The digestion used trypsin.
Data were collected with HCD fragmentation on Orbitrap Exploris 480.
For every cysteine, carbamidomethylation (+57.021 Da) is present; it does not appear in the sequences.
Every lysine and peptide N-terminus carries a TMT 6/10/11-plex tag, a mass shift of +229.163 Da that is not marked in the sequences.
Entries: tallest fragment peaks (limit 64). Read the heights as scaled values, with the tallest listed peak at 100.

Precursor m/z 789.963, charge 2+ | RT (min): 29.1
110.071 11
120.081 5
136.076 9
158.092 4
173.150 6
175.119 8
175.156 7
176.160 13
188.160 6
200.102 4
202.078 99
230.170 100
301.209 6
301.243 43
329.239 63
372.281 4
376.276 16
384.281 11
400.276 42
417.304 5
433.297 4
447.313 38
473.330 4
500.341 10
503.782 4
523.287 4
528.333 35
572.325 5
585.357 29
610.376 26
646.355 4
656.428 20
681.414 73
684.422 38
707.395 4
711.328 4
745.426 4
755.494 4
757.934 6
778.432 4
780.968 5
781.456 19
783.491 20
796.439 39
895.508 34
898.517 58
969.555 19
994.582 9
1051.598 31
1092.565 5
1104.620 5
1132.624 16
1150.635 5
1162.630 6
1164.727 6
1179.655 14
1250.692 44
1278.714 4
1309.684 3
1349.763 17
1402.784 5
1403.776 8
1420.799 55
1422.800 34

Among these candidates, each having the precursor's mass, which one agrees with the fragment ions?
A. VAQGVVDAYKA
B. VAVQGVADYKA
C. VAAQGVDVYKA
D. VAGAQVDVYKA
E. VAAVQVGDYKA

A, sequence VAQGVVDAYKA. In terms of matched b and y ions, the counts are 18 for A, 12 for B, 8 for C, 10 for D and 8 for E.

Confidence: 0.99
Fragment ions: y2+ at 447.313, y3+ at 610.376, y4+ at 681.414, y5+ at 796.439, y6+ at 895.508, y7+ at 994.582, y8+ at 1051.598, y9+ at 1179.655, y10+ at 1250.692, b1+ at 329.239, b2+ at 400.276, b3+ at 528.333, b4+ at 585.357, b5+ at 684.422, b6+ at 783.491, b7+ at 898.517, b8+ at 969.555, b9+ at 1132.624, y5-H2O+ at 778.432, y9-NH3+ at 1162.630, a1+ at 301.243, a2+ at 372.281, a3+ at 500.341, a5+ at 656.428, a6+ at 755.494, a9+ at 1104.620, parent-H2O++ at 780.968, parent-NH3++ at 781.456, internal AQ at 200.102, internal DAYK at 707.395, Y immonium at 136.076, tag ion at 230.170